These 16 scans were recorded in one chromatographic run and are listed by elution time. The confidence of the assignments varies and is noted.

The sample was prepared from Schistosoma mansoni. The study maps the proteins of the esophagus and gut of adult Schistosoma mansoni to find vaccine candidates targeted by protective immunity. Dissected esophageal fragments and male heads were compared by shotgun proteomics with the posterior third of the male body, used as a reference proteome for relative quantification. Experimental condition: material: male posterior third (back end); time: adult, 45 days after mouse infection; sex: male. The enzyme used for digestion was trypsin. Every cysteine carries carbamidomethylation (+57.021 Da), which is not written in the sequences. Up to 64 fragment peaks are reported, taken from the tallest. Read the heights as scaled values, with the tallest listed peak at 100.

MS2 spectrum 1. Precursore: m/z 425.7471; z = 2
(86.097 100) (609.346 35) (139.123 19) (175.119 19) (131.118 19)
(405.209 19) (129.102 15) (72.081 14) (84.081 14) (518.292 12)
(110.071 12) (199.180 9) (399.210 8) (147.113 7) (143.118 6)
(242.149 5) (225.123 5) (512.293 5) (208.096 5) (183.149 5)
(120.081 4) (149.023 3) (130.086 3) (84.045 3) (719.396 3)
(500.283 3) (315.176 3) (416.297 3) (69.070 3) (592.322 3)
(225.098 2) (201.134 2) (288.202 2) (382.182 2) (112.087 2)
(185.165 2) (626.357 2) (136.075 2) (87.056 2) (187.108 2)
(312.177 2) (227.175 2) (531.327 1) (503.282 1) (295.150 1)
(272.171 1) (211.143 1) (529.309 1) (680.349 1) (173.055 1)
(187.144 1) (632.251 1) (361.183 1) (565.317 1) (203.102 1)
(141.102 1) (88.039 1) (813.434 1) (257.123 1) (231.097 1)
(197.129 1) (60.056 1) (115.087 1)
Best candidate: LQPLSHR
How sure: highly likely, 90%
Molecular formula: C37H63N13O10 | Protein: Erythrocyte membrane protein, putative (A0A5K4F7L8) | Residues whose order the peaks leave open: L1-Q2
Assignments: imm L/I 86.097 | y5 609.346 | y1 175.119 | imm H 110.071 | y3 399.210 | b2 242.149 | b2-NH3 225.123 | y4 512.293 | int PL-CO 183.149 | imm Q-NH3 84.045 | y6-H2O 719.396 | y5-NH3 592.322 | int SH 225.098 | y3-NH3 382.182 | imm R-NH3 112.087 | y2 312.177 | y2-NH3 295.150 | int PL 211.143

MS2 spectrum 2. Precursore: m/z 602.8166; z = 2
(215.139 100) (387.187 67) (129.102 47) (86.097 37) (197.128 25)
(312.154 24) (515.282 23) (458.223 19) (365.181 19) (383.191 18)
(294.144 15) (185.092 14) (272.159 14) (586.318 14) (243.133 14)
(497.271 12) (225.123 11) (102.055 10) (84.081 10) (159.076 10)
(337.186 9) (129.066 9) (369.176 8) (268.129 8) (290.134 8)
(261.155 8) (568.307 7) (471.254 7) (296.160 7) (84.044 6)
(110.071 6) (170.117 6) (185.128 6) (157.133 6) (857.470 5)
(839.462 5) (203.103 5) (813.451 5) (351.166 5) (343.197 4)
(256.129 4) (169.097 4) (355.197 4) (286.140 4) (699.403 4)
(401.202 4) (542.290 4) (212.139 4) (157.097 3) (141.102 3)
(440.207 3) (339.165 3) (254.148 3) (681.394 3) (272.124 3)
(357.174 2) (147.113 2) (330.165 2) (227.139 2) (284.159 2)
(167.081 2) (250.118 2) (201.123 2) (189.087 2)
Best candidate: TLASVLNNMNK
How sure: less likely, 35%
Assignments: b2 215.139 | y1-H2O 129.102 | imm L/I 86.097 | b2-H2O 197.128 | int LAS 272.159 | imm K-NH3 84.081 | y2 261.155 | b8 813.451 | b4-H2O 355.197 | b7 699.403 | int LAS-H2O 254.148 | b7-H2O 681.394 | y1 147.113

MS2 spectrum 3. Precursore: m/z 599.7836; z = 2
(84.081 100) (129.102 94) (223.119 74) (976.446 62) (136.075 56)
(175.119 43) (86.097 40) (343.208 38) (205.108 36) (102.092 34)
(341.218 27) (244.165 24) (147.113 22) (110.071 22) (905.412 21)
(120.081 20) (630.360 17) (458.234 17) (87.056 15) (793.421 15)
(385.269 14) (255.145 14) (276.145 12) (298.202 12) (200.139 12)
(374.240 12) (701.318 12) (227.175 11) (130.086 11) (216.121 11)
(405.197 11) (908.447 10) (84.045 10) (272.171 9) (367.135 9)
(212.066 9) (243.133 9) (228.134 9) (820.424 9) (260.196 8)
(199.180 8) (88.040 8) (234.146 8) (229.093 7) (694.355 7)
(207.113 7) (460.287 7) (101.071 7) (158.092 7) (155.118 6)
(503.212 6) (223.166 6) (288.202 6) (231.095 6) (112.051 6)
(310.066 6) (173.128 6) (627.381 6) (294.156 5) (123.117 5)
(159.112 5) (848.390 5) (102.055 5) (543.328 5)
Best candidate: unknown

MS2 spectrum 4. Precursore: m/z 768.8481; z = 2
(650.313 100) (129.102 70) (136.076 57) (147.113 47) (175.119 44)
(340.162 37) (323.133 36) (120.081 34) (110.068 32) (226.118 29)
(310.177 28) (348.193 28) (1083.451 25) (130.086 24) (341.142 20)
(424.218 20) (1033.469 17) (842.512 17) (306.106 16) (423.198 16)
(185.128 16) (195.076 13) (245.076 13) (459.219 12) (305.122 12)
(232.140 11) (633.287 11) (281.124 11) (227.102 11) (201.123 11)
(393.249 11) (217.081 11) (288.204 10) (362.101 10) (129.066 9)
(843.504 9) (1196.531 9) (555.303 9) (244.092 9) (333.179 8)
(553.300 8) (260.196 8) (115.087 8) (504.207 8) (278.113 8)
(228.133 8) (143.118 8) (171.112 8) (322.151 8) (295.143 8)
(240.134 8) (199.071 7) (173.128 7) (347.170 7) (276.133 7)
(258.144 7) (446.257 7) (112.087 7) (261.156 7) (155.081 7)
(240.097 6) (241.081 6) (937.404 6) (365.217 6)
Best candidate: no reliable match

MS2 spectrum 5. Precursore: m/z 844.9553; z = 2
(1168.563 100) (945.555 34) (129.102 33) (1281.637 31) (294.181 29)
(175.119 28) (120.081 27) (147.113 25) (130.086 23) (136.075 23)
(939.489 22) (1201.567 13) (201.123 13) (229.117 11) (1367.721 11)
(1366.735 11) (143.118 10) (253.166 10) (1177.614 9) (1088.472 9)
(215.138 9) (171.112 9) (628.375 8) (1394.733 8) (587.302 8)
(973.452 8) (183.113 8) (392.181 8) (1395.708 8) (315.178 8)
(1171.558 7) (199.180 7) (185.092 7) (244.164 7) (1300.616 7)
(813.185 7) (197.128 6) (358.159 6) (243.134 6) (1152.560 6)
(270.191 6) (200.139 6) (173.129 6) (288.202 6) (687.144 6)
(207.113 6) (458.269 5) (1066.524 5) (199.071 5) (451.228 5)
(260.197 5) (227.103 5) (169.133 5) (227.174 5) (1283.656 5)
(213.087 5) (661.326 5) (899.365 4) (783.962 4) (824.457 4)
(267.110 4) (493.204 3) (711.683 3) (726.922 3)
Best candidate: no confident match

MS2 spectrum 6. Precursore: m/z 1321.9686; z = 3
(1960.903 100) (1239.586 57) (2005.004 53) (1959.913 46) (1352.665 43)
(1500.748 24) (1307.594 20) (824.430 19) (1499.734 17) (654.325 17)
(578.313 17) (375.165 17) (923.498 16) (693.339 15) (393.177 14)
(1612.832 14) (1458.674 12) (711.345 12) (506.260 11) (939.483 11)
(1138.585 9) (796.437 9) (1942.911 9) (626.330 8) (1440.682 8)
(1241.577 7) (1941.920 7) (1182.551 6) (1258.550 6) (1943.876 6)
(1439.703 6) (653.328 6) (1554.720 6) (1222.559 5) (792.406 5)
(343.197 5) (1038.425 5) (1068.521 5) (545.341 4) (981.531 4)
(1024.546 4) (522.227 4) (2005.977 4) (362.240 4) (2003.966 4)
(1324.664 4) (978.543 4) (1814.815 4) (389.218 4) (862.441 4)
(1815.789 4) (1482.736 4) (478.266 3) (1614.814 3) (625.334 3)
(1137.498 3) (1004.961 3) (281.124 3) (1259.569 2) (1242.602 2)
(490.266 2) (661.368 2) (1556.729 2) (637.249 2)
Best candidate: no reliable match

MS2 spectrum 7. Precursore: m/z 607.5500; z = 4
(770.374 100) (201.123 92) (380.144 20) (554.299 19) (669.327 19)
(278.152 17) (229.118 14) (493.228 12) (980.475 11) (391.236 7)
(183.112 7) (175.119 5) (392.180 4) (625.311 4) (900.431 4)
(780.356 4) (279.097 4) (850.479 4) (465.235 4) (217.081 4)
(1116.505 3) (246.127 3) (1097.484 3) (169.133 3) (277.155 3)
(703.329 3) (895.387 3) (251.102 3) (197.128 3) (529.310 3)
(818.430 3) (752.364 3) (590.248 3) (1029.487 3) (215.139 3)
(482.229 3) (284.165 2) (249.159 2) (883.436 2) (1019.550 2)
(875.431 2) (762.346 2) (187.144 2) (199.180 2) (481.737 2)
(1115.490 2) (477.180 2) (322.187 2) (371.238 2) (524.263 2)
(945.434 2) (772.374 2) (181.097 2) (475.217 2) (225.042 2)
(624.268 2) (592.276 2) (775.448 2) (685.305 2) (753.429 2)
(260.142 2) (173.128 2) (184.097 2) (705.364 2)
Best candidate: no confident match

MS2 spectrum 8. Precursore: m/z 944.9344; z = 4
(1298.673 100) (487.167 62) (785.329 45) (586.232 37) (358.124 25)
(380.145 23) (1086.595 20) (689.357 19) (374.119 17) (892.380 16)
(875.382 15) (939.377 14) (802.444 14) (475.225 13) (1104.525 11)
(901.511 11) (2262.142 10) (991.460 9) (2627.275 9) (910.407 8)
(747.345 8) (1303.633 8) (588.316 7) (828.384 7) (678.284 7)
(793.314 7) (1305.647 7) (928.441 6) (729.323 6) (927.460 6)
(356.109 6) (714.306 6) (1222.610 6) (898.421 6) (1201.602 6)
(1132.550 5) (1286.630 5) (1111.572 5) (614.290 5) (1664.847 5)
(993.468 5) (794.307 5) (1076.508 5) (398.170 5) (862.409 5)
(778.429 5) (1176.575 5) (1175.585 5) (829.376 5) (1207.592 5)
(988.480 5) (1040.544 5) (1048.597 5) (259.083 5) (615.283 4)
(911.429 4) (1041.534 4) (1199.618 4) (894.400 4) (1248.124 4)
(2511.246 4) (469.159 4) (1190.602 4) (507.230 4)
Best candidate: unknown

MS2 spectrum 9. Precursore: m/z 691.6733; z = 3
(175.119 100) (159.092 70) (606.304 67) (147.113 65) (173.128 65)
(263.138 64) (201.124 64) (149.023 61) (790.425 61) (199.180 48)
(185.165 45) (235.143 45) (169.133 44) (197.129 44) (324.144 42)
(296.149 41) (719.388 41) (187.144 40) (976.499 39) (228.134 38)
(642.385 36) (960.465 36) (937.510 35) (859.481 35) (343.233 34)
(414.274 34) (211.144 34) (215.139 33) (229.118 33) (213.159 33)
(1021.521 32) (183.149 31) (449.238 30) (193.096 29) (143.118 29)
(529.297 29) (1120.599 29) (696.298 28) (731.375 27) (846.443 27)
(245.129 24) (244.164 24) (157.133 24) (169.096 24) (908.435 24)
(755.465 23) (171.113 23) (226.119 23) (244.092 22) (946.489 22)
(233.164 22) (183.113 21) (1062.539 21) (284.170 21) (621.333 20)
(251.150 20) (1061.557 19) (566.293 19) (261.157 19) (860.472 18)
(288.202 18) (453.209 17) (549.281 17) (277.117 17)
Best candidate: no confident match

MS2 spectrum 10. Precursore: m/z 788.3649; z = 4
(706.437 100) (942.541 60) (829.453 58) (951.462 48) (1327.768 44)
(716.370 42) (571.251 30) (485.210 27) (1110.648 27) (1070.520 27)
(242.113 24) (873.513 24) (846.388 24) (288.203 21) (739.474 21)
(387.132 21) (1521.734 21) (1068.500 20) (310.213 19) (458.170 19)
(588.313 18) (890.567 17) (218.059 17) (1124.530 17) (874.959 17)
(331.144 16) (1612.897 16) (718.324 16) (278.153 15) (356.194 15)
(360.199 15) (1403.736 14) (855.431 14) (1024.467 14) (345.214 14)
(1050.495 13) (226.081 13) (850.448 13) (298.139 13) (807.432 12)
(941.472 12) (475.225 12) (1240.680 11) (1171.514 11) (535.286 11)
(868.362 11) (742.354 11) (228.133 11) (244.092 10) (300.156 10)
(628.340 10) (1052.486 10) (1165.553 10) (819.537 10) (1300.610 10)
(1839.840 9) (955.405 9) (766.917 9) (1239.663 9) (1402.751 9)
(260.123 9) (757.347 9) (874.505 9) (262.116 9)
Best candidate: not identified

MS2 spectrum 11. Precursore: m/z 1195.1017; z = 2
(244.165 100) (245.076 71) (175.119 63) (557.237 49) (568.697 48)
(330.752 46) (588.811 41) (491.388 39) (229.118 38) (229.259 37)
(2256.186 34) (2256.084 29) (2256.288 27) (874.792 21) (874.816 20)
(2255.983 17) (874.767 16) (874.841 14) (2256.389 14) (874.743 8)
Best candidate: no reliable match

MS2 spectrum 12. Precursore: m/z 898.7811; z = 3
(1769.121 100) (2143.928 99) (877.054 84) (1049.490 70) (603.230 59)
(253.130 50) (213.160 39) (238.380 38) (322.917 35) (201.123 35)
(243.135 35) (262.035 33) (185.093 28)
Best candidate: none found

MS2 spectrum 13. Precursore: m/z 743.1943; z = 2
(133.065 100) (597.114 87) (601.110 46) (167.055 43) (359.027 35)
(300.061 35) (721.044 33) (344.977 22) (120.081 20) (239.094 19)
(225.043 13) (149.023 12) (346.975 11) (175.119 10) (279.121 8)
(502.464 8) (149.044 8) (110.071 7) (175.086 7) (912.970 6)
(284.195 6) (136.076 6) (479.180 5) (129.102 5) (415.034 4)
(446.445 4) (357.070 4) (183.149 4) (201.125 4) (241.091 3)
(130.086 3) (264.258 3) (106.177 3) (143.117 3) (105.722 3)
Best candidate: no peptide assigned

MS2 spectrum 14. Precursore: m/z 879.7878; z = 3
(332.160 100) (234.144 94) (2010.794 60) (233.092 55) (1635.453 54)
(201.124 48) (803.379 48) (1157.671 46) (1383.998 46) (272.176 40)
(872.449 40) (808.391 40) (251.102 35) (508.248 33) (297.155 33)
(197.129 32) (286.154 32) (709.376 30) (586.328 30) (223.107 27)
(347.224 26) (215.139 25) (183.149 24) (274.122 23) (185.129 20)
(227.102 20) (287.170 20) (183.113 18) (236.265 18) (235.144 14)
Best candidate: unassigned

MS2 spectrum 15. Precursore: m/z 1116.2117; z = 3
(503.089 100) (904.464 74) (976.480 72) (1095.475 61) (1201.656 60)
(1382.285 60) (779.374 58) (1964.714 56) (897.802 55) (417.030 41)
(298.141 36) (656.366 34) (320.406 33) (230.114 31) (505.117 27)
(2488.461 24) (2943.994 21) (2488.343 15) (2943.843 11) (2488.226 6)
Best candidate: not identified

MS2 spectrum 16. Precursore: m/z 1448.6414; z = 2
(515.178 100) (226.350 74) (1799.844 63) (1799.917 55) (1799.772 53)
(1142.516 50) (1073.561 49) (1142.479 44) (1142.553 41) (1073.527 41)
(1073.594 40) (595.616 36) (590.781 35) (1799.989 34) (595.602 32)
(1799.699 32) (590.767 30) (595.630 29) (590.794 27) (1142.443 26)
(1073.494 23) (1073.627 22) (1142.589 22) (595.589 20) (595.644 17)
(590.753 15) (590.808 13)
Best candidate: unidentified